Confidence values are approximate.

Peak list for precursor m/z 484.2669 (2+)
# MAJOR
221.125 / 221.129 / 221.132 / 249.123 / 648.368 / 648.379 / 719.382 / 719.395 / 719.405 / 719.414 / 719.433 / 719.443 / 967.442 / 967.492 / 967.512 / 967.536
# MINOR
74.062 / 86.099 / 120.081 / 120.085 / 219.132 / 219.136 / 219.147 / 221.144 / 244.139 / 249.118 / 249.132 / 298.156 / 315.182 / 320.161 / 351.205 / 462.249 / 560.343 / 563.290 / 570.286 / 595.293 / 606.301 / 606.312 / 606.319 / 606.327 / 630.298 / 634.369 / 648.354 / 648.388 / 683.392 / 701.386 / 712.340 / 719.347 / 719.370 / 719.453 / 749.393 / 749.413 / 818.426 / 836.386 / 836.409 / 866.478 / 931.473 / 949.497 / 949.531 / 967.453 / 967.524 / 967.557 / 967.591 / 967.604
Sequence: TFASRVSSL
Match confidence: firm
Alternative assignments: none found
Modified residues: none; Molecular formula: C42H70N12O14; Theoretical neutral mass: 966.5134 Da; Explained intensity: 29%; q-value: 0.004; Source protein: Actin-binding protein WASF2 (WASF2, Q9Y6W5); Protein's organism: Homo sapiens; Order not shown by the fragments: S4-R5, V6-S7, S8-L9
Fragment assignments: 219.132 [y2], 648.368 [y6], 719.405 [y7], 866.478 [y8], 249.123 [b2], 320.161 [b3], 563.290 [b5], 749.393 [b7], 701.386 [y7-H2O], 351.205 [y7-H2O^2], 221.129 [a2], 967.524 [parent], 462.249 [internal FASR], 120.081 [F immonium]

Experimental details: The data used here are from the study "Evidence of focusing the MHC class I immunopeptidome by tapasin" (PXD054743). Species of origin: Homo sapiens. Recorded for this sample: strain: LCL 721.220; material: B-lymphoblast cell line; genotype: HLA-B*44:05 with tapasin; extract: MHC class I immunoaffinity purified peptides, acid eluted; fraction: 6. No digest: the peptides were measured without adding a protease. Spectrometer: TripleTOF 5600.